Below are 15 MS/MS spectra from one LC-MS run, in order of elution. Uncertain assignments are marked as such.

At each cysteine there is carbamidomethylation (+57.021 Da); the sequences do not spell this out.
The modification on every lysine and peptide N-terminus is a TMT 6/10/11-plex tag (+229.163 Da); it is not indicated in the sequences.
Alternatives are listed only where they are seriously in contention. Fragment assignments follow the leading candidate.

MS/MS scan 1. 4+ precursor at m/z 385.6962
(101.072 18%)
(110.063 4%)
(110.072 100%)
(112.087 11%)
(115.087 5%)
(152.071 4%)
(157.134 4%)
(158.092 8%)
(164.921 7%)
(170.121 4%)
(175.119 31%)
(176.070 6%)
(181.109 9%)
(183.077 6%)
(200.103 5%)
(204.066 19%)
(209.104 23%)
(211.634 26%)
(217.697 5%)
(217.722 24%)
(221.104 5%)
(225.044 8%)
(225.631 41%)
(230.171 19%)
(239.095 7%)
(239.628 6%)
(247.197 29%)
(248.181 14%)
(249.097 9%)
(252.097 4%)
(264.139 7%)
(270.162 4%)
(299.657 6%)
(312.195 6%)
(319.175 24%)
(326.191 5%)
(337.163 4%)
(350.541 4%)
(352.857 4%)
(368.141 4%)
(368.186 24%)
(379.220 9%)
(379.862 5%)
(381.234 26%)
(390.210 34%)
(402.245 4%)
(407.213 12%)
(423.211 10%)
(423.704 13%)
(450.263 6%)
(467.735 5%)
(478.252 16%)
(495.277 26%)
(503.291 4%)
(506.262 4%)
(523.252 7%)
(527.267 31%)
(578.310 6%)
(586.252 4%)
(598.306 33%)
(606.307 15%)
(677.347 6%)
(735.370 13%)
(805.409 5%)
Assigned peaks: no ion series assigned
Top hit: none found

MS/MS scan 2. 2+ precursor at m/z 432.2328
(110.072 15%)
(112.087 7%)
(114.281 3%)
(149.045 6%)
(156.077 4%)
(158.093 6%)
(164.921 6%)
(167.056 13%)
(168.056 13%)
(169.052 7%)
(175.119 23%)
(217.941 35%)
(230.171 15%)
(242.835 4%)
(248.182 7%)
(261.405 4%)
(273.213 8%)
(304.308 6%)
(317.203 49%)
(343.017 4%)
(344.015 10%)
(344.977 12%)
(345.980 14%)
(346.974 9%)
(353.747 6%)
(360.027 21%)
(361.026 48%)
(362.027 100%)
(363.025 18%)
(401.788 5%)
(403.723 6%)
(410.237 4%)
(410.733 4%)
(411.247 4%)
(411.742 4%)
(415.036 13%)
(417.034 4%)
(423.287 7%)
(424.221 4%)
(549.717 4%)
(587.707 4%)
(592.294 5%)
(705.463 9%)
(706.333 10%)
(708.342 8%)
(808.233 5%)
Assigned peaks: no ion series assigned
Top hit: no reliable match

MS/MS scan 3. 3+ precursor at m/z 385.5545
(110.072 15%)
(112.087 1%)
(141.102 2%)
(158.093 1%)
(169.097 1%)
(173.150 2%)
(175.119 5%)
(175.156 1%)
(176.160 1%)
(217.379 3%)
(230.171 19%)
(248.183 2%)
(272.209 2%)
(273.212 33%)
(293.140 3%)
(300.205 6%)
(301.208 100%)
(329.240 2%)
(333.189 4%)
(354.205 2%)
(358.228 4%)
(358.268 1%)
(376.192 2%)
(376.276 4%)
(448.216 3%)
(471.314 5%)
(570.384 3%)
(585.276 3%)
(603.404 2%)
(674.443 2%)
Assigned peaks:
  175.119 y1 +R
  333.189 y3 +GT
  448.216 y4 +D
  585.276 y5 +H
  293.140 y5^2+
  358.228 b1 +Q
  471.314 b2 +L
  570.384 b3 +V
  158.093 y1-NH3
  110.072 H immonium
  112.087 R-NH3 immonium
  230.171 whole tag
Top hit: QLVHDGTR 95%
Precursor error: +0.9 ppm
Residues whose order the peaks leave open: G6-T7

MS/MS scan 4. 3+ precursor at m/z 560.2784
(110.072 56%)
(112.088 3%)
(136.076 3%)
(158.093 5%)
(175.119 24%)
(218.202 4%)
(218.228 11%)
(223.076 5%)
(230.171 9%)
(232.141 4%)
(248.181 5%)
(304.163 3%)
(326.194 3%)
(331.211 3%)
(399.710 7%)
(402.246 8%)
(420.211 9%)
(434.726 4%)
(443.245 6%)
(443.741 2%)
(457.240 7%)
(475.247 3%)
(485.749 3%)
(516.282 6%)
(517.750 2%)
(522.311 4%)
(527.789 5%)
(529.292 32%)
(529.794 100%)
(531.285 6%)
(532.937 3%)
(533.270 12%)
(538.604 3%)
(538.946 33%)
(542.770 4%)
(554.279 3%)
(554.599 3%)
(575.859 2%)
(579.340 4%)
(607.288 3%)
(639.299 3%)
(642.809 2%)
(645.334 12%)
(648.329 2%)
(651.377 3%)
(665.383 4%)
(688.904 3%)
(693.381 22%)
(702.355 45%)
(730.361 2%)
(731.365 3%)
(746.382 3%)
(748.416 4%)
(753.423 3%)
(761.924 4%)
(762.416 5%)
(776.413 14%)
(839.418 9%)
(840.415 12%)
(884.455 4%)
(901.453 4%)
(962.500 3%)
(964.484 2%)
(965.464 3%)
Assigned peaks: no ion series assigned
Top hit: no confident match

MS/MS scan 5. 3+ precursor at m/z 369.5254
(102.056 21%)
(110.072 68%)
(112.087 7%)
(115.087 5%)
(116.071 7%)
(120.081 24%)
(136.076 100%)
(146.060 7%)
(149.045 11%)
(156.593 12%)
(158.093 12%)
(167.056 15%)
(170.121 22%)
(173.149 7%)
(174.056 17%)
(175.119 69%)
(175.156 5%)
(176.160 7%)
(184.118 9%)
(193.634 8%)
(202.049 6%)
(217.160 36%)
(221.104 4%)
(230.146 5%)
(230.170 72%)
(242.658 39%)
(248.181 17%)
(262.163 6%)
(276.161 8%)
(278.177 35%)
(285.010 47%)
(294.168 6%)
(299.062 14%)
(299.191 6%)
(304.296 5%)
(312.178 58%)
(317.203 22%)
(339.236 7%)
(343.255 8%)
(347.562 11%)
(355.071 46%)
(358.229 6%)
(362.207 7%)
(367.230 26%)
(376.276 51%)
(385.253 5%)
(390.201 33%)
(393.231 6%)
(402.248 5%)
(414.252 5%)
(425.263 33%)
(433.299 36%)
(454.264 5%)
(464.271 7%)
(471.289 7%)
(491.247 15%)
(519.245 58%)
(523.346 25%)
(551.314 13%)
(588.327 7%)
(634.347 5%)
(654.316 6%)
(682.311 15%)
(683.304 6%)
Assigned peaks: no ion series assigned
Top hit: not identified

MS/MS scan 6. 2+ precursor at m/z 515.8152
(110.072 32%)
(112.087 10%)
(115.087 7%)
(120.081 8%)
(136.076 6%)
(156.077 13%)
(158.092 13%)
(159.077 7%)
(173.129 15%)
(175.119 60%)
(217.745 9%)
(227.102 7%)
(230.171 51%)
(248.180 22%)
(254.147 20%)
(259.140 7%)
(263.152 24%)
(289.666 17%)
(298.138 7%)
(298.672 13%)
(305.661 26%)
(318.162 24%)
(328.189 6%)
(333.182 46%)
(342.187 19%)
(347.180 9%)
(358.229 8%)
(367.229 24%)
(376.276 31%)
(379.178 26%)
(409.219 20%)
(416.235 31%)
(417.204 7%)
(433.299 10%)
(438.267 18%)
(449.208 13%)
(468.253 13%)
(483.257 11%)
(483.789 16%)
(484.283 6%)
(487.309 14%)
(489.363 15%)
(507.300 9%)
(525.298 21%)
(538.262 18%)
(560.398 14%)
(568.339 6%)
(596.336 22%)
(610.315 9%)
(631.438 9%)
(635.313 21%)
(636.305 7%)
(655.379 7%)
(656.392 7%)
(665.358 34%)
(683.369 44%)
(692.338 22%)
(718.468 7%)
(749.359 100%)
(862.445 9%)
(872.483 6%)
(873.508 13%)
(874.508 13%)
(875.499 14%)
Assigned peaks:
  175.119 y1 +R
  358.229 b1 +Q
  656.392 b4 +IQG
  158.092 y1-NH3
  259.140 y2-NH3
  655.379 y6-H2O
  507.300 parent-NH3^2+
  112.087 R-NH3 immonium
  230.171 whole tag
Top hit: QIQGVTR 40%; anything else 60%
Probable co-eluting peptide: HASASIGGPEAYR (3+), giving y3 409.219, b2 438.267, b3 525.298, y4 538.262, b4 596.336, y5 635.313, b5 683.369, y6 692.338, y7 749.359, y8 862.445

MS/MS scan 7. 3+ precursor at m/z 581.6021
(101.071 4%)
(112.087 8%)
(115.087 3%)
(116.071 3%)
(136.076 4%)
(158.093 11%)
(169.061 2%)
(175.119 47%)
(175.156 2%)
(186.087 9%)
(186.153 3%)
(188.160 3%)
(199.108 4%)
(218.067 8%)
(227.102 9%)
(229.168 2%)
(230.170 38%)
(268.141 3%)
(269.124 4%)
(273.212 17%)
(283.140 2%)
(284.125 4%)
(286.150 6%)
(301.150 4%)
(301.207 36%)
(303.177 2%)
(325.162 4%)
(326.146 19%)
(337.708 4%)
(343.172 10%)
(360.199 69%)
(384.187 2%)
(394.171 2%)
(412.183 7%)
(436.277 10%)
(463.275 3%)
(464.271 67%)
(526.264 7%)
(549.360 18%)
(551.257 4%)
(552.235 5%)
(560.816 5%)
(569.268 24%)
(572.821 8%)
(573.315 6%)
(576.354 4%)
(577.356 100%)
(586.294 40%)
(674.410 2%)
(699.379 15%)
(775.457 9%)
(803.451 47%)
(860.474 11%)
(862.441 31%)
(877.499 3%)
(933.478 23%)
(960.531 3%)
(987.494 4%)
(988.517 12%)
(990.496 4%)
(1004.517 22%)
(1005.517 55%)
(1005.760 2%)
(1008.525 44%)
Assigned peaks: no ion series assigned
Top hit: unknown
Several fragments fit a peptide of similar m/z: AYIPEGQR (2+), giving y1 175.119, y2 303.177, y3 360.199, b2 464.271, b3 577.356, y5 586.294, b4 674.410, y6 699.379, b5 803.451, b6 860.474, y7 862.441

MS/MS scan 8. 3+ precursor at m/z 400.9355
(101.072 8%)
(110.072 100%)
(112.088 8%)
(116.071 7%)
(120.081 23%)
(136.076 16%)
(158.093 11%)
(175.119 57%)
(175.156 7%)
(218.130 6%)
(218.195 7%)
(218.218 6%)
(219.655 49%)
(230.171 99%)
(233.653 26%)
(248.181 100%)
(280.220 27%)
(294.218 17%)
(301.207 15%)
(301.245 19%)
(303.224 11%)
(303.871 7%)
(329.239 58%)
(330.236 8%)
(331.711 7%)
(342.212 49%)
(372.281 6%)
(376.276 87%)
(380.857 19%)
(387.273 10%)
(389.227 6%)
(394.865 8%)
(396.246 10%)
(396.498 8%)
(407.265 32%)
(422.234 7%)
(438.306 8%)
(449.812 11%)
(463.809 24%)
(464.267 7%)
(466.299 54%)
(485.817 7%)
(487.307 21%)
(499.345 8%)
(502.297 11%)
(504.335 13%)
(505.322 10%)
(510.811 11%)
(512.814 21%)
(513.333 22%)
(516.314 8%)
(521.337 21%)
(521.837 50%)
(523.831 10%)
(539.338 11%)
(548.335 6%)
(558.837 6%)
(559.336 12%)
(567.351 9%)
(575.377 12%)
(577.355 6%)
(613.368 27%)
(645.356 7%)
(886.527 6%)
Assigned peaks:
  175.119 y1 +R
  301.207 y5^2+
  329.239 b1 +V
  487.307 b3 +TG
  158.093 y1-NH3
  301.245 a1
  112.088 R-NH3 immonium
  230.171 whole tag
Top hit: VTGLSLLLR 35%; anything else 65%

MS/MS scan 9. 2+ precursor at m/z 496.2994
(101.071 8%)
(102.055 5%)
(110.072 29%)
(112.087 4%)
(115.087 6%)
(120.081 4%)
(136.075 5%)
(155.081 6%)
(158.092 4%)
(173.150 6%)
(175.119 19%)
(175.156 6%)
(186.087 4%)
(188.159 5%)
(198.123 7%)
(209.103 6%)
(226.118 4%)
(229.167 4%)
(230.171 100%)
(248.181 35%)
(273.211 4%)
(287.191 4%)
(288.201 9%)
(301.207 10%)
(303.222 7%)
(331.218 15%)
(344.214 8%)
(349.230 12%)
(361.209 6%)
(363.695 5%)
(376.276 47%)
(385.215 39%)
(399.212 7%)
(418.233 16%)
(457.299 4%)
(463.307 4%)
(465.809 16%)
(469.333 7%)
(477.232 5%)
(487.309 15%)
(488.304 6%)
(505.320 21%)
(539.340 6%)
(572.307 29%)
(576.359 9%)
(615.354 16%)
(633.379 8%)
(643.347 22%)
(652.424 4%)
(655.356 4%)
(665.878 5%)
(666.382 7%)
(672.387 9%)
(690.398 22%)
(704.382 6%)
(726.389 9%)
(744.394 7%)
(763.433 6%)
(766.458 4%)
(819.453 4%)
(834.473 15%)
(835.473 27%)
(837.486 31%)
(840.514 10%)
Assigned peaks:
  175.119 y1 +R
  288.201 y2 +L
  615.354 y6
  704.382 b5
  158.092 y1-NH3
  101.071 Q immonium
  112.087 R-NH3 immonium
  120.081 F immonium
  230.171 whole tag
Top hit: FAAQGLR 25%; anything else 75%

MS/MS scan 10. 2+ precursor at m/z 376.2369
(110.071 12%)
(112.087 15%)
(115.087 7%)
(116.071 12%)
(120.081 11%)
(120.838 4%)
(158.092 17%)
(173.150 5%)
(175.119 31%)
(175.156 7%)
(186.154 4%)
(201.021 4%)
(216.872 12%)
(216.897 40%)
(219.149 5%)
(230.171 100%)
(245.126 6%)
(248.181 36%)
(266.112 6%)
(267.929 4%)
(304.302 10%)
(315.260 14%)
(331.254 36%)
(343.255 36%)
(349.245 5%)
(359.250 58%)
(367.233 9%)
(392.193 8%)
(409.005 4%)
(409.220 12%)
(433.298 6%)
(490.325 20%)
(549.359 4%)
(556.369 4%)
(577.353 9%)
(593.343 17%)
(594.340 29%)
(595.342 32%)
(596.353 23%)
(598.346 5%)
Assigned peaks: no ion series assigned
Top hit: none found

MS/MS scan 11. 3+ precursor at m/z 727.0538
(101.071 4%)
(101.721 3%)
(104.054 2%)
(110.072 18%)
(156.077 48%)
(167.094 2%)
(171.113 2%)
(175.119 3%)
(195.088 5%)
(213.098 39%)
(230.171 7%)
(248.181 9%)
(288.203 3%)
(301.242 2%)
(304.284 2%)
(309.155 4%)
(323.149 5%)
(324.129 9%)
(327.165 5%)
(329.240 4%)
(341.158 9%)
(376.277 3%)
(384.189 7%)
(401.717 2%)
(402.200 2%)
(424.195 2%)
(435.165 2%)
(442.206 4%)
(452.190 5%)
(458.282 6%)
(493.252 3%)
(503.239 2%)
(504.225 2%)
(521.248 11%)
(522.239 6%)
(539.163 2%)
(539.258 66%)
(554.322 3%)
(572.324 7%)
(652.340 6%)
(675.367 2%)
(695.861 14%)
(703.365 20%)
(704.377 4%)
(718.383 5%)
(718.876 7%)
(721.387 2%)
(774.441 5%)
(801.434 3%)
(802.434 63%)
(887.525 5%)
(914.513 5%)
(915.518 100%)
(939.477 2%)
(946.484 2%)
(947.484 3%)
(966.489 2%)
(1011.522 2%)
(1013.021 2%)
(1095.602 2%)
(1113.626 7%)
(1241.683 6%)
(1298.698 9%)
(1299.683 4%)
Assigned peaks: no ion series assigned
Top hit: none found

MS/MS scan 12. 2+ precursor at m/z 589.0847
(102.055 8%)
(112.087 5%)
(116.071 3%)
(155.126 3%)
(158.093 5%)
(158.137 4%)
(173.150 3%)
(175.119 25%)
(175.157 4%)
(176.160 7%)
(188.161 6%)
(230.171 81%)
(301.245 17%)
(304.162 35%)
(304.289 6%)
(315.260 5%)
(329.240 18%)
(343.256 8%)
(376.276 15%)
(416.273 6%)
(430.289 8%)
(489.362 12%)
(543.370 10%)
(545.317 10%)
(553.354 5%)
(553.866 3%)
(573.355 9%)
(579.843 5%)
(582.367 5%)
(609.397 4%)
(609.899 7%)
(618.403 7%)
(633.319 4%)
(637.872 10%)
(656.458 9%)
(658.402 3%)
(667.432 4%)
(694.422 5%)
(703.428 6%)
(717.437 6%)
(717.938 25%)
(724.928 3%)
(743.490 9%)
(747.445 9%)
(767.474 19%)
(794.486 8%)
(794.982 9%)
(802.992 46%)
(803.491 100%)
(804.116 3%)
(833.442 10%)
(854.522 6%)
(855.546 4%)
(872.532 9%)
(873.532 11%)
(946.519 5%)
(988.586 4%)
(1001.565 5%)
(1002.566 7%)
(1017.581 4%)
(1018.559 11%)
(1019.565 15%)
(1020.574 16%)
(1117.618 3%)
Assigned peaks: no ion series assigned
Top hit: unknown

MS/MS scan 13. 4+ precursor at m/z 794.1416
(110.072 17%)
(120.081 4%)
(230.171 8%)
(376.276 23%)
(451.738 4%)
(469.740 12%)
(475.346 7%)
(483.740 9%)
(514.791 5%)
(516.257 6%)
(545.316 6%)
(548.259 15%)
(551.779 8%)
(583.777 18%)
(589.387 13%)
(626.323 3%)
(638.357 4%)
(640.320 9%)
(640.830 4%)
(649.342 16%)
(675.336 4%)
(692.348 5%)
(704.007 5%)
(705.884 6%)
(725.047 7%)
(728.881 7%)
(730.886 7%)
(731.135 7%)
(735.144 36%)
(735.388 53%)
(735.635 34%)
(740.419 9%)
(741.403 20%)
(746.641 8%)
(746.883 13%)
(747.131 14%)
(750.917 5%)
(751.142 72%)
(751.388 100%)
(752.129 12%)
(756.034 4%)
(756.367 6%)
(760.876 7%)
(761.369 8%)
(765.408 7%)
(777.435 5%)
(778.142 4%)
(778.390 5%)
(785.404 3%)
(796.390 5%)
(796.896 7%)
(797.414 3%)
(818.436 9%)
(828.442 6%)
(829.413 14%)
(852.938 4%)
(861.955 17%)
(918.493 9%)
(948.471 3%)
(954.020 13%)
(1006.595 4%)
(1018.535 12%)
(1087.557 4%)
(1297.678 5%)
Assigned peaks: no ion series assigned
Top hit: no peptide assigned

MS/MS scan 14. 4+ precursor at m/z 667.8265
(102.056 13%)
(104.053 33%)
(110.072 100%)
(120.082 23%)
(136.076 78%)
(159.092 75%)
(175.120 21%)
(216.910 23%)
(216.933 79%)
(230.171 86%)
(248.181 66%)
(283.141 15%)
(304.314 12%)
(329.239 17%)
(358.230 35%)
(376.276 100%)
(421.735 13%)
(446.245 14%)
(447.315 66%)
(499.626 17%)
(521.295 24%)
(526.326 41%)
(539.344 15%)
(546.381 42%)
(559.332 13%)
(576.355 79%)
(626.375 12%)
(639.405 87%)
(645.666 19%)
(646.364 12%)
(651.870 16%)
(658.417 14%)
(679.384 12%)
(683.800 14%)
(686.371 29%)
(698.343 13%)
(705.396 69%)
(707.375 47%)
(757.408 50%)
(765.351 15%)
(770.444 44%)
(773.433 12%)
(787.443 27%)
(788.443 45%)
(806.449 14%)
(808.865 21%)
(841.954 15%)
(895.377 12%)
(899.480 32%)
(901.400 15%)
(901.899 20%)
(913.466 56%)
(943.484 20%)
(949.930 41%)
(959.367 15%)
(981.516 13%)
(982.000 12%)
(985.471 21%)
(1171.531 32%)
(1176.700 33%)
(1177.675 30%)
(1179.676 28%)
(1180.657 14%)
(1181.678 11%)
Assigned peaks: no ion series assigned
Top hit: none found

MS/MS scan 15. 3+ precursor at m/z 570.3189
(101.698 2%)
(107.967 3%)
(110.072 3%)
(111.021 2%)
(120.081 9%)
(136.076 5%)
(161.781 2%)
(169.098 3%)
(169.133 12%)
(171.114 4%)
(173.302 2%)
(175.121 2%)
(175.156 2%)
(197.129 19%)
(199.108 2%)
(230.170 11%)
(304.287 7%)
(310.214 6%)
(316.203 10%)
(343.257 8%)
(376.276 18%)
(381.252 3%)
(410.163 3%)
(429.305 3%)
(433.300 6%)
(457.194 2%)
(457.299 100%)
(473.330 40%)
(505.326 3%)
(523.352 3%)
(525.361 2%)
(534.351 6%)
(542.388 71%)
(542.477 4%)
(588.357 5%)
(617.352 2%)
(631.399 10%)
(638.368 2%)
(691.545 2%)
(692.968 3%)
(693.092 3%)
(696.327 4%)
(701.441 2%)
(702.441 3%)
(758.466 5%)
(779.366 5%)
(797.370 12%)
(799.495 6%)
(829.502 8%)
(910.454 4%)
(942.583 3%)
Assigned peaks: no ion series assigned
Top hit: none found

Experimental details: Source species: Rattus norvegicus. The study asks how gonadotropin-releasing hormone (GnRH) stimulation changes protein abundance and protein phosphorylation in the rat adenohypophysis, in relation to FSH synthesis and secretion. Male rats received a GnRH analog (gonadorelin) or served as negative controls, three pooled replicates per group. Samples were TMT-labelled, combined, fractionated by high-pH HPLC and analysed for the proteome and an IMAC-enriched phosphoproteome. Recorded for this sample: material: adenohypophysis; multiplexed conditions: negative control and GnRH (gonadorelin) treated. Enzyme: trypsin. Tandem mass spectra were obtained on Q Exactive HF by means of HCD fragmentation.